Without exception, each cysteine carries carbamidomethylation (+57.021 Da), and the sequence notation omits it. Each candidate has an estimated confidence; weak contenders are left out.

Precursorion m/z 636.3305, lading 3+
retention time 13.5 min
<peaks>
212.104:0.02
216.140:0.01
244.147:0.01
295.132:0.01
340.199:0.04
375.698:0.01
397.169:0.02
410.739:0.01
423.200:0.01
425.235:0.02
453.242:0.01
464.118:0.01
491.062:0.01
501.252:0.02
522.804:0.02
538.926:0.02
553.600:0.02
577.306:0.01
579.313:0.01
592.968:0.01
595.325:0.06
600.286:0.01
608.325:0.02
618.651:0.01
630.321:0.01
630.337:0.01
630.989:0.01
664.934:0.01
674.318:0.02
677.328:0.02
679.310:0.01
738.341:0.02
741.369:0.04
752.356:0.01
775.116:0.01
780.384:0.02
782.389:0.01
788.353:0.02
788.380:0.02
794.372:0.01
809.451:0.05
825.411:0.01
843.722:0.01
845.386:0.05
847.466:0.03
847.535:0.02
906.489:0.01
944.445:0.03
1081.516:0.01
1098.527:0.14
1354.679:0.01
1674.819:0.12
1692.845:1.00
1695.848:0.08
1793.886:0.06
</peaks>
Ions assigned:
1692.845: y17
1098.527: y11
1674.819: y17-H2O
1793.886: y18
809.451: b8
845.386: y8
741.369: y15++
340.199: int PNK
944.445: y9
674.318: y6
788.353: y7
677.328: y14++
522.804: b11-H2O++
212.104: int PN
608.325: b13-H2O++
600.286: y12++
423.200: y8++
1081.516: y11-NH3
906.489: b9
630.321: parent-H2O+++
Candidate: ITPNKPGTPGVGNNNNANK (prob. 0.99)
Modifications: none; Precursor mass error: +2.1 ppm; Intensity explained: 74%; Protein match: Translation initiation factor IF-2 (infB, A5FJF9); Position in protein: 240-258; Species: Flavobacterium johnsoniae; Measured neutral mass: 1905.970 Da

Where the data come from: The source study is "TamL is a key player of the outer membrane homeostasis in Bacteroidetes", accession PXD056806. This sample is of Flavobacterium johnsoniae origin. Sample details: medium: CYE medium. Protease: trypsin. The instrument was timsTOF Pro.